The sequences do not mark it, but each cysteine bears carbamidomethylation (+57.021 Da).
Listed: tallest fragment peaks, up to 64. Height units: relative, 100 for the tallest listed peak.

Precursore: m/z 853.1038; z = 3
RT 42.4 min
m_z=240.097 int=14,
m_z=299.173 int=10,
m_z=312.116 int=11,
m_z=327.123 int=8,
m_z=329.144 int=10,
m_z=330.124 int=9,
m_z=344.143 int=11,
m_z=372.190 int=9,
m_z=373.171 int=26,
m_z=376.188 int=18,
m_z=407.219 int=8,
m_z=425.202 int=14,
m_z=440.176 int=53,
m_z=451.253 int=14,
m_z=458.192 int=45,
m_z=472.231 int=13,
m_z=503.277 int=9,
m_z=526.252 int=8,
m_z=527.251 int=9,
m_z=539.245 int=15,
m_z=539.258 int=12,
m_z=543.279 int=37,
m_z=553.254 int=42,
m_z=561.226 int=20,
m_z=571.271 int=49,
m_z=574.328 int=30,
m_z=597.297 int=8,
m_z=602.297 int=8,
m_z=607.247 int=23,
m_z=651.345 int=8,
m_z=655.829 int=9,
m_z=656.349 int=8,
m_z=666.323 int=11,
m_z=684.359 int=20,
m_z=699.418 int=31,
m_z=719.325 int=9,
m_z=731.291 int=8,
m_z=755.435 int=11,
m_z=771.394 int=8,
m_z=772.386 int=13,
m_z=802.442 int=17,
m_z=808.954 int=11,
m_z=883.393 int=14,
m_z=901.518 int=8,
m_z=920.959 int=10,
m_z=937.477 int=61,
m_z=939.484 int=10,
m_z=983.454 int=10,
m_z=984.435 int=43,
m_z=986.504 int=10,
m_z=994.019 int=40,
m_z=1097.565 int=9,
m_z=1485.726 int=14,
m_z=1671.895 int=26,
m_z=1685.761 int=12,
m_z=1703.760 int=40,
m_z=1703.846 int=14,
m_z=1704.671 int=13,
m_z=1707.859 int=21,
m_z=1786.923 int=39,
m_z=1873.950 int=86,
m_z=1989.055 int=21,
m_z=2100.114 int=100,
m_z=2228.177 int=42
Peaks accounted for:
| m/z | ion |
|---|---|
| 574.328 | y5 |
| 802.442 | y7 +VE |
| 901.518 | y8 +V |
| 451.253 | y8++ |
| 1671.895 | y16 |
| 1786.923 | y17 +D |
| 1873.950 | y18 +S |
| 937.477 | y18++ |
| 994.019 | y19++ +I |
| 2100.114 | y20 +L |
| 2228.177 | y21 +Q |
| 330.124 | b3 +EAE |
| 458.192 | b4 +Q |
| 571.271 | b5 +L |
| 684.359 | b6 +I |
| 771.394 | b7 +S |
| 312.116 | b3-H2O |
| 440.176 | b4-H2O |
| 553.254 | b5-H2O |
| 543.279 | a5 |
| 329.144 | internal-AEQ |
| 344.143 | internal-VED |
| 373.171 | internal-ISDG |
Best match: EAEQLISDGLVSIDGEVVEDVGRK
Confidence: high, 90%
Modifications: none
Intensity explained: 58%
Protein match: Dual-specificity RNA pseudouridine synthase RluF (CCNA_00898, A0A0H3C4W2)
Location: 29-52
Species: Caulobacter vibrioides

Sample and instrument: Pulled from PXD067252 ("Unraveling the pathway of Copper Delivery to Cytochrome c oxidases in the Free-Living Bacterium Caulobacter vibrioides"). Organism: Caulobacter vibrioides NA1000. Conditions of this sample: strain: NA1000; material: whole cells. Protease used: trypsin. The instrument in this experiment was timsTOF Pro.